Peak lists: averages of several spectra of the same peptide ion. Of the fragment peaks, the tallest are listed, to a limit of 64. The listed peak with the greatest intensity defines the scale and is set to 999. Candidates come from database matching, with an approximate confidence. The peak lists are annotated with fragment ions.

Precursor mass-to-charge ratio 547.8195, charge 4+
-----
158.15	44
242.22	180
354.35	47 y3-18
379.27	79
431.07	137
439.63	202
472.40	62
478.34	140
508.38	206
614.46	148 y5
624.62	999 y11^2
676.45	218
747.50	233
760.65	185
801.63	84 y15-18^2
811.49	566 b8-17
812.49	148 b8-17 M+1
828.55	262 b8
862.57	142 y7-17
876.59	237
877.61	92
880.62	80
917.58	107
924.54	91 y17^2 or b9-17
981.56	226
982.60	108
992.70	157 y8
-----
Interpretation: ARLNNTGTLAALLQHELKPK
Est. probability: 0.90
Other candidates: nothing close
Calculated monoisotopic mass: 2187.2488 Da
Share of listed intensity explained: 51%
Bonds covered: 4 of 19

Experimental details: Origin (species): Zea mays. Dissociation method: HCD. The fragment scans are low resolution (about ±0.5 m/z).